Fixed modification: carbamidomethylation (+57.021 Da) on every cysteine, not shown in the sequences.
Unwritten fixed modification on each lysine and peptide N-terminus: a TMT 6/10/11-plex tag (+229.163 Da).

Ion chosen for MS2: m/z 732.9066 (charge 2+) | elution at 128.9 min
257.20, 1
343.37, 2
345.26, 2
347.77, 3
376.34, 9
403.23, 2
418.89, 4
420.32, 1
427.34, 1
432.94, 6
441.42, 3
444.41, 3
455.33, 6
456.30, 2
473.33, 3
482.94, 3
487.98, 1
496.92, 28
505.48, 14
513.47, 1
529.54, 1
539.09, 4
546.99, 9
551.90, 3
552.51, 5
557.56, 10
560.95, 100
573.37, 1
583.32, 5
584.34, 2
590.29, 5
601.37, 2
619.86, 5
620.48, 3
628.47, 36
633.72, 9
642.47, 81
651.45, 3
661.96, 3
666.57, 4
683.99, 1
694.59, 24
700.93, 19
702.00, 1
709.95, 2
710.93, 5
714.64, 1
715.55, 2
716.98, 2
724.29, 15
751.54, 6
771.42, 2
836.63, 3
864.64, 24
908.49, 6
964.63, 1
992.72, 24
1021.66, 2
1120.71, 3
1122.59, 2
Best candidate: LTLHGLQQYY
Match probability: 0.99
Error: +0.7 ppm
Backbone bonds with an ion: 9 of 9
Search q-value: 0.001
Precursor neutral mass: 1463.799 Da
Termini: one end was not made by the enzyme
Matched peaks: 343.37 b1, 345.26 y2, 376.34 b5++, 444.41 b2, 455.33 y3-H2O, 473.33 y3, 496.92 b7++, 557.56 b3, 560.95 b8++, 583.32 y4-H2O, 601.37 y4, 642.47 b9++, 666.57 a4, 694.59 b4, 724.29 precursor-H2O++, 751.54 b5, 836.63 a6, 864.64 b6, 908.49 y7, 992.72 b7, 1120.71 b8

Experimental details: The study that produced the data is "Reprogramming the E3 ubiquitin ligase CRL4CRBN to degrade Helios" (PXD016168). Species of origin: Homo sapiens. Sample conditions: run type: fraction series; strain: Jurkat; material: cells; health: T-cell acute lymphoblastic leukemia cell line; time: 4 hours; tmt channels: vehicle (DMSO) x3, ALV1 1 µM, ALV2 1 µM; fraction: 10. The digesting enzyme was trypsin. Spectra were acquired by CID fragmentation; the instrument was Orbitrap Fusion Lumos. Fragments were measured at unit resolution, so match them within 0.5 m/z.